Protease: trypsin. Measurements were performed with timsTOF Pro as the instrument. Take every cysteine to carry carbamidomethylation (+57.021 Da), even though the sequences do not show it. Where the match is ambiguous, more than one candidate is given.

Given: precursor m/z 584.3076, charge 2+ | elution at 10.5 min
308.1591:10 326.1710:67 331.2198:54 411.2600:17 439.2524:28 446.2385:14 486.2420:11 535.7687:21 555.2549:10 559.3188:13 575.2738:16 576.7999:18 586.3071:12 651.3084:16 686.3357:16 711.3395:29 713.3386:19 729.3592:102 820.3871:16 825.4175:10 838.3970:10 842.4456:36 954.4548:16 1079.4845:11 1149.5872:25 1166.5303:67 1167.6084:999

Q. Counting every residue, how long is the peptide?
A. The peptide has 10 residues.

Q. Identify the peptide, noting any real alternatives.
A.
* PVEIPEGDRR (confident)

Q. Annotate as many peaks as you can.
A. [(308.16, "b3-H2O"), (326.17, "b3"), (331.22, "y2"), (411.26, "a4"), (439.25, "b4"), (446.24, "y3"), (486.24, "y8++"), (711.34, "y6-H2O"), (729.36, "y6"), (825.42, "y7-NH3"), (842.45, "y7"), (954.45, "y8-NH3"), (1167.61, "precursor")]

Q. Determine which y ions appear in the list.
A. y2, y3, y6, y7 and y8.

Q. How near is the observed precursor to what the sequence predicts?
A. Compared with the calculated m/z (584.3095), the error amounts to -3.2 ppm.

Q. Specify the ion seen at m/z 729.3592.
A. m/z 729.3592 is y6: the last 6 residues (PEGDRR), charge 1+.